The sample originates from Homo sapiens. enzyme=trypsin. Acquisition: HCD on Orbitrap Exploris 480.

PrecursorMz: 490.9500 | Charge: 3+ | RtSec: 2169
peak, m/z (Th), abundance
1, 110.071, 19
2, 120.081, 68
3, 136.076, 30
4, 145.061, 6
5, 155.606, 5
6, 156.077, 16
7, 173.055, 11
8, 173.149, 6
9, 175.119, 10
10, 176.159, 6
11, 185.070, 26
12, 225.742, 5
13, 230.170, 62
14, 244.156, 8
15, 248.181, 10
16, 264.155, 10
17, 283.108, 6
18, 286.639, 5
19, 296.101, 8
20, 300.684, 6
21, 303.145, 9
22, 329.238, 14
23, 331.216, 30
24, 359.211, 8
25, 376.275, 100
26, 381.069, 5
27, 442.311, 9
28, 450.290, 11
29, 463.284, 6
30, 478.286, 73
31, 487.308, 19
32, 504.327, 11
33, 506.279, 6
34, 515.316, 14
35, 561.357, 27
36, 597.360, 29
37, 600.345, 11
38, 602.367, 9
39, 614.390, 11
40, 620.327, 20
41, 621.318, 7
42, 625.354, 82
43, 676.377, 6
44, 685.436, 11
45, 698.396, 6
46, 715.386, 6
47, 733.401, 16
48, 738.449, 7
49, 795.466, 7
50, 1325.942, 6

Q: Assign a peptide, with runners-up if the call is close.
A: [TMT6plex]-TFFLGDGQK[TMT6plex] 0.99

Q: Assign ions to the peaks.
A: 376.275 -> y1, 625.354 -> b3, 478.286 -> b2, 120.081 -> Imm-F, 230.170 -> intact tag, 331.216 -> b1, 597.360 -> a3, 561.357 -> y3, 487.308 -> y2-17, 733.401 -> y5, 450.290 -> a2, 504.327 -> y2, 173.055 -> int(GD), 244.156 -> y2-17^2, 795.466 -> b5, 738.449 -> b4, 676.377 -> y4, 715.386 -> y5-18, 145.061 -> int(GD-28)

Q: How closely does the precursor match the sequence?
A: The theoretical m/z is 490.9501, which gives an error of -0.2 ppm.

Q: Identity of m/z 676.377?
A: The m/z 676.377 peak is y4, meaning the last 4 residues (DGQK), charge 1+.

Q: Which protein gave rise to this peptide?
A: Polypeptide N-acetylgalactosaminyltransferase 10 (GALNT10, Q86SR1), residues 62 to 70.